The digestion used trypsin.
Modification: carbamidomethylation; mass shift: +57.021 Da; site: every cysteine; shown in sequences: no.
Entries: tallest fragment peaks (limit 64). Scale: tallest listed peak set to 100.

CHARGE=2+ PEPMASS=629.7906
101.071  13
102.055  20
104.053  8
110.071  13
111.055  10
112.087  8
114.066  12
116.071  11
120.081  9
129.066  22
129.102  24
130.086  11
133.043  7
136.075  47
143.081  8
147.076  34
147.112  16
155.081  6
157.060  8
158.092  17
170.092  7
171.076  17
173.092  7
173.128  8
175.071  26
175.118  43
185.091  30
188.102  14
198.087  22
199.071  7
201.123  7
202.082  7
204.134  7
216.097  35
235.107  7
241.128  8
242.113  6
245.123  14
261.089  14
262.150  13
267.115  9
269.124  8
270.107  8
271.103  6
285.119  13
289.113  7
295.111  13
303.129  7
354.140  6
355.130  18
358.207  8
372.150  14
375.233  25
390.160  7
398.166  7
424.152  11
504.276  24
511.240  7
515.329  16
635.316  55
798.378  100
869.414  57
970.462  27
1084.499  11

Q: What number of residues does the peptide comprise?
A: Residues: 11.

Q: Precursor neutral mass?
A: Mass (neutral) 1257.567 Da, computed as (m/z − 1.00728) × 2.

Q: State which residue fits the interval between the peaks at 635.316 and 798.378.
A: The two peaks differ by 163.062; this matches tyrosine (Y), residue mass 163.063.

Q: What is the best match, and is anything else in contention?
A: SSNTAYMELSR
Confidence in the match: 99%

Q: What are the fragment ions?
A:
* 798.378 = y_6+
* 869.414 = y_7+
* 635.316 = y_5+
* 136.075 = immonium Y
* 175.118 = y_1+
* 216.097 = NT internal
* 147.076 = a_2+
* 970.462 = y_8+
* 175.071 = b_2+
* 375.233 = y_3+
* 504.276 = y_4+
* 198.087 = NT-H2O internal
* 102.055 = immonium E
* 158.092 = y_1-NH3+
* 188.102 = NT-CO internal
* 261.089 = ME internal
* 372.150 = b_4-H2O+
* 245.123 = y_2-NH3+
* 285.119 = SNT-H2O internal
* 262.150 = y_2+
* 295.111 = YM internal
* 1084.499 = y_9+
* 424.152 = YME internal
* 267.115 = YM-CO internal
* 157.060 = b_2-H2O+
* 104.053 = immonium M
* 358.207 = y_3-NH3+
* 112.087 = immonium R-NH3
* 173.128 = LS-CO internal
* 201.123 = LS internal
* 173.092 = TA internal
* 202.082 = SN internal
* 390.160 = b_4+
* 235.107 = AY internal
* 289.113 = b_3+
* 303.129 = SNT internal
* 271.103 = b_3-H2O+
* 155.081 = TA-H2O internal

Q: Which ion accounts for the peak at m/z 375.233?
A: The peak at m/z 375.233 is assigned to y_3+, which represents the last 3 residues (LSR), charge 1+.

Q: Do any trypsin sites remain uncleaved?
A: None were missed.

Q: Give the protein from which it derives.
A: Ig-like domain-containing protein (A0ABK0LPY2), residues 94 to 104 (other genes whose proteins hold it: 8).

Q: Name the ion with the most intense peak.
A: m/z 798.378 = y_6+; the last 6 residues (YMELSR), charge 1+.